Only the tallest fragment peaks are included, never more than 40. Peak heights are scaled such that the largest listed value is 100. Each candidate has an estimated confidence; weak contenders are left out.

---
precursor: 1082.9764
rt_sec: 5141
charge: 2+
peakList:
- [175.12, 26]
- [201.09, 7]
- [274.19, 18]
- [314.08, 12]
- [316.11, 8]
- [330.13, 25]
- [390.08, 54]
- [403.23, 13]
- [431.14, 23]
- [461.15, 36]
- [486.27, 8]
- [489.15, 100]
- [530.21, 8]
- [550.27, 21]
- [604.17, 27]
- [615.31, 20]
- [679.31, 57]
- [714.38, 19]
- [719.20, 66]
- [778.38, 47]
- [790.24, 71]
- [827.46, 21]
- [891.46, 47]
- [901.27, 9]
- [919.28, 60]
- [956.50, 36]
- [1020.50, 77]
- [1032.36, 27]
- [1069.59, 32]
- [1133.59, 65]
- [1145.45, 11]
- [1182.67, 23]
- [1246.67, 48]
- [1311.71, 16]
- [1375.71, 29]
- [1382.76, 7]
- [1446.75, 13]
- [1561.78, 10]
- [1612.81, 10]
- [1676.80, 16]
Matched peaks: b4 = 489.15 | y8 = 1020.50 | b7 = 790.24 | b6 = 719.20 | y9 = 1133.59 | b8 = 919.28 | y5 = 679.31 | b3 = 390.08 | y10 = 1246.67 | y6 = 778.38 | y7 = 891.46 | y8-CH4SO = 956.50 | a4 = 461.15 | y9-CH4SO = 1069.59 | y11 = 1375.71 | b9 = 1032.36 | b5 = 604.17 | y1 = 175.12 | internal VDD = 330.13 | internal DDAE = 431.14 | y10-CH4SO = 1182.67 | y7-CH4SO = 827.46 | y4 = 550.27 | y5-CH4SO = 615.31 | y6-CH4SO = 714.38 | y2 = 274.19 | y14 = 1676.80 | y11-CH4SO = 1311.71 | y3 = 403.23 | y12 = 1446.75 | b10 = 1145.45 | y14-CH4SO = 1612.81 | y13 = 1561.78 | b8-H2O = 901.27 | y4-CH4SO = 486.27 | internal DAE = 316.11 | internal AE = 201.09 | y12-CH4SO = 1382.76
Likeliest peptide: C[+39.9949]DMVDDAELLELVEM[+15.9949]EVR (confidence 0.70)

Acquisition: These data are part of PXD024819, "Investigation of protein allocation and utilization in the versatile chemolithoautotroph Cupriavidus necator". Derived from Cupriavidus necator H16. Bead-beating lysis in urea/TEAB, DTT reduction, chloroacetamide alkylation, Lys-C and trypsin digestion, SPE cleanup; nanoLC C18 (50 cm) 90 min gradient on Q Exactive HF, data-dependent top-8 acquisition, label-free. Conditions of this sample: strain: H16 (DSM 428); genome: GCA_000009285.2; material: whole cells; setting: chemostat steady state; medium: minimal medium, ammonium limitation (fructose carbon source); dilution rate: 0.20 per hour. Proteolysis: trypsin. MS/MS on Q Exactive HF, fragmentation by HCD.